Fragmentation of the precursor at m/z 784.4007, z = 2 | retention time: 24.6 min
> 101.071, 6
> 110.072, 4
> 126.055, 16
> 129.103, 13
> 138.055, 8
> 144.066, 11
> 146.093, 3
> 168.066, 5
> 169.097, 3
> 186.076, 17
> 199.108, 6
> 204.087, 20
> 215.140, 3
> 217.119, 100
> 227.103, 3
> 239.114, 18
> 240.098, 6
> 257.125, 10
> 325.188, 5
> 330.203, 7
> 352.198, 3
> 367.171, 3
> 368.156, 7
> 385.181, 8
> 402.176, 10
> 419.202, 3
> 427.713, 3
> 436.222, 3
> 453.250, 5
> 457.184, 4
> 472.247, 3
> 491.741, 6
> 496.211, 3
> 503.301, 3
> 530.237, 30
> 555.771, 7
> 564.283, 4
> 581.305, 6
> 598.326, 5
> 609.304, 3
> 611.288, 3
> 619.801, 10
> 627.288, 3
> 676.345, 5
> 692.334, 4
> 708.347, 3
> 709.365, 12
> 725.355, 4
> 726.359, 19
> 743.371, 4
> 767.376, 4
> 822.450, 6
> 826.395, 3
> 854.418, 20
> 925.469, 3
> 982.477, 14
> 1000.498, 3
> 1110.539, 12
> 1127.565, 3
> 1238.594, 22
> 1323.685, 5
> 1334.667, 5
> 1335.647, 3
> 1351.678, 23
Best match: THYQPVQQQQLPT - 99%
Modifications: none | Formula: C69H106N20O22 | Calculated mass: 1566.7791 Da | Precursor error: +5.0 ppm | Matched intensity: 68% | Bond coverage: 10 of 12 | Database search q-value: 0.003 | From protein: LOW QUALITY PROTEIN: titin (LOC103524768, A0A3Q0IN52) | Position in protein: 63-75
Peak labels: [(217.119, "y2+"), (330.203, "y3+"), (239.114, "b2+"), (402.176, "b3+"), (530.237, "b4+"), (627.288, "b5+"), (726.359, "b6+"), (854.418, "b7+"), (427.713, "b7++"), (982.477, "b8+"), (491.741, "b8++"), (1110.539, "b9+"), (555.771, "b9++"), (1238.594, "b10+"), (619.801, "b10++"), (1351.678, "b11+"), (676.345, "b11++"), (199.108, "y2-H2O+"), (725.355, "y12-NH3++"), (708.347, "b6-H2O+"), (419.202, "b7-NH3++"), (611.288, "b10-NH3++"), (1323.685, "a11+"), (257.125, "QQ internal"), (325.188, "QPV internal"), (385.181, "QQQ internal"), (453.250, "QPVQ internal"), (581.305, "PVQQQ internal"), (709.365, "PVQQQQ internal"), (101.071, "imm. Q"), (110.072, "imm. H")]

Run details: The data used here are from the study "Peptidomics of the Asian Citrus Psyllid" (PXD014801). The biological source of the sample is Diaphorina citri. The peptides went into the measurement without being digested by a protease. What were the spectra measured on? Orbitrap Fusion Lumos.